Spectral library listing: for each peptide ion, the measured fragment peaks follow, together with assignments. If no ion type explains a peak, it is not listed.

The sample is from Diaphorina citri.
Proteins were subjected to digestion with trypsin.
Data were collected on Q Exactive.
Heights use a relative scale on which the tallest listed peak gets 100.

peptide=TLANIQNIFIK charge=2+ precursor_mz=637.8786
• 101.07	19 = immonium Q
• 120.08	29 = immonium F
• 129.10	30 = y1-H2O
• 147.11	17 = y1
• 187.14	100 = a2
• 215.14	48 = b2
• 260.20	10 = y2
• 286.17	10 = b3
• 407.27	9 = y3
• 634.39	9 = y5
• 745.43	8 = y6-NH3
• 762.45	14 = y6
• 875.53	8 = y7
• 989.57	12 = y8
• 1060.61	25 = y9
Confidence in the match: high

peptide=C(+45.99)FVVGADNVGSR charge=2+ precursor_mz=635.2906
• 120.08	18 = immonium F
• 171.15	19 = int VV-CO
• 175.12	13 = y1
• 199.14	9 = int VV
• 269.08	82 = a2
• 297.07	100 = b2
• 319.17	6 = y3
• 396.14	27 = b3
• 532.29	20 = y5
• 647.31	7 = y6
• 718.34	11 = y7
• 775.37	74 = y8
• 874.44	44 = y9
• 973.51	12 = y10
Confidence in the match: high

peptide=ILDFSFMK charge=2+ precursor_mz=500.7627
• 84.08	4 = immonium K-NH3
• 86.10	100 = immonium L/I
• 120.08	7 = immonium F
• 129.10	8 = y1-H2O
• 147.11	4 = y1
• 199.18	24 = a2
• 227.17	5 = b2
• 235.11	5 = int FS
• 278.15	6 = y2
• 332.12	4 = int DFS-H2O
• 350.13	5 = int DFS
• 425.22	4 = y3
• 774.34	5 = y6
• 887.43	4 = y7
Confidence in the match: high

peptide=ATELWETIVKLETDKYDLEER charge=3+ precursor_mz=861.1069
• 197.13	12 = int TI-H2O
• 215.14	17 = int TI
• 231.10	12 = int TE
• 243.13	11 = int EL
• 284.12	84 = b3-H2O
• 302.13	43 = b3
• 304.16	25 = y2
• 326.17	11 = int TEL-H2O
• 344.18	15 = int TEL
• 387.22	8 = a4
• 397.21	8 = b4-H2O
• 399.16	8 = int WET-H2O
• 415.22	24 = b4
• 417.18	10 = int WET
• 546.29	35 = y4
• 601.30	16 = b5
• 661.31	15 = y5
• 769.89	20 = y12 2+
• 819.42	25 = y13 2+
• 824.38	22 = y6
• 855.43	8 = precursor-NH3 3+
• 875.97	12 = y14 2+
• 926.49	40 = y15 2+
• 952.47	21 = y7
• 981.99	13 = y16-H2O 2+
• 991.01	71 = y16 2+
• 1067.49	12 = y8
• 1084.05	100 = y17 2+
• 1140.58	28 = y18 2+
• 1168.55	19 = y9
• 1205.12	23 = y19 2+
• 1297.59	32 = y10
• 1410.68	30 = y11
• 1538.75	19 = y12
Confidence in the match: high